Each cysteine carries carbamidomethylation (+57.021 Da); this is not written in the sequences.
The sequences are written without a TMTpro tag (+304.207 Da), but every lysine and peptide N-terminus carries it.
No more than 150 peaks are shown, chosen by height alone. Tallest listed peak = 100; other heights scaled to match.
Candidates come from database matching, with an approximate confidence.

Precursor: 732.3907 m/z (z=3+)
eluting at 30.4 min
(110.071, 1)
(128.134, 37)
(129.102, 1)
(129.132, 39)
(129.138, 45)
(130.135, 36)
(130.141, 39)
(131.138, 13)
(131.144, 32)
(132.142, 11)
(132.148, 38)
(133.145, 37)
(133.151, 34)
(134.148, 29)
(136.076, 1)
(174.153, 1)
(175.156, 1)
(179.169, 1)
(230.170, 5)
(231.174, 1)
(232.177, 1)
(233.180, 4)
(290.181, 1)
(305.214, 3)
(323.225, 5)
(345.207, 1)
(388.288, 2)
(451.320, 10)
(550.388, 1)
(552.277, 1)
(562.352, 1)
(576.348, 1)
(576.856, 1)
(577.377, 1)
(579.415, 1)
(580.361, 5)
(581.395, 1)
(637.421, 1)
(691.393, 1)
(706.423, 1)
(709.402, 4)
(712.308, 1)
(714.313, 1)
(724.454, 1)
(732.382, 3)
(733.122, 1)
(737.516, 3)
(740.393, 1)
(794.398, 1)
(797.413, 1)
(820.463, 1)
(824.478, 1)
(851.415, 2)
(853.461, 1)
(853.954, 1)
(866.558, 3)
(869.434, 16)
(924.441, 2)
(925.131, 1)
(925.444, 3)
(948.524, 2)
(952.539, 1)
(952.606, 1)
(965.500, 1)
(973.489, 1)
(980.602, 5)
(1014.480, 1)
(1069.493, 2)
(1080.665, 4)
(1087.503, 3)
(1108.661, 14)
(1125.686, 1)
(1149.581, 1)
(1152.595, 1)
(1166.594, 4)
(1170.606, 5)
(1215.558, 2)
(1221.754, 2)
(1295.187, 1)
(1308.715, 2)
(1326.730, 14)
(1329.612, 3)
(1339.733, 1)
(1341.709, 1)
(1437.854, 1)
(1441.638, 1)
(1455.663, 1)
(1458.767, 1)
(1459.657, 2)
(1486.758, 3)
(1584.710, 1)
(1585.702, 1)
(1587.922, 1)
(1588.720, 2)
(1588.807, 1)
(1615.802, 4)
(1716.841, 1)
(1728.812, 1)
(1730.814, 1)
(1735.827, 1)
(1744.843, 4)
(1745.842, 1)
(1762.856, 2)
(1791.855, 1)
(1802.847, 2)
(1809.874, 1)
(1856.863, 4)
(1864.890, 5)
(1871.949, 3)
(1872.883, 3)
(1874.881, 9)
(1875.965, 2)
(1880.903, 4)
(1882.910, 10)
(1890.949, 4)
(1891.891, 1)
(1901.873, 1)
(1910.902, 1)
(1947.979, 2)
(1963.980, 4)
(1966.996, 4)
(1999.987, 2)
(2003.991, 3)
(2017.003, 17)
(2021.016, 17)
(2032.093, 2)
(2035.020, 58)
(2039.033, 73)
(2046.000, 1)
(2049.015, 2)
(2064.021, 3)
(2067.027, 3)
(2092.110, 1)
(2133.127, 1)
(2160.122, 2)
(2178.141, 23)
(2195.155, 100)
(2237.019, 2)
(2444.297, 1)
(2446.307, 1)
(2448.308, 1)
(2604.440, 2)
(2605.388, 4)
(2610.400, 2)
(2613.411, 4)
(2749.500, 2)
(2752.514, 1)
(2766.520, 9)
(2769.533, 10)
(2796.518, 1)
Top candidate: KENQW(+31.99)CEEK [fairly high, 90%]
PTMs: dioxidation on W5 | Chemical formula: C76[13C]21H154N18[15N]6O30S | Mass error: -0.3 ppm | Matched intensity: 61% | Bonds covered: 8 of 8 | Taxon: Rattus norvegicus
Ion assignments:
451.320,y1 +K
580.361,y2 +E
709.402,y3 +E
869.434,y4 +C
1087.503,y5 +W(+31.99)
1215.558,y6 +Q
1329.612,y7 +N
737.516,b1 +K
866.558,b2 +E
980.602,b3 +N
1108.661,b4 +Q
1326.730,b5 +W(+31.99)
1486.758,b6 +C
1615.802,b7 +E
1744.843,b8 +E
562.352,y2-H2O
691.393,y3-H2O
1069.493,y5-H2O
1308.715,b5-H2O
952.606,a3
1080.665,a4
1458.767,a6
1716.841,a8
2195.155,prec
305.214,whole tag
128.134,tag reporter
129.132,tag reporter
129.138,tag reporter
130.135,tag reporter
130.141,tag reporter
131.138,tag reporter
131.144,tag reporter
132.142,tag reporter
132.148,tag reporter
133.145,tag reporter
133.151,tag reporter
134.148,tag reporter
1745.842,b8 isotope

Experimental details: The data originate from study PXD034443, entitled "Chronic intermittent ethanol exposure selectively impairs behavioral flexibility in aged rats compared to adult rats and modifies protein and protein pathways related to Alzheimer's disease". The sample is from Rattus norvegicus. Recorded for this sample: material: hippocampus; time: aged (70 weeks old at start); tmt mix: ethanol gavage and water gavage rats; fraction: 1. The proteins had been digested by trypsin. MS instrument: Q Exactive HF.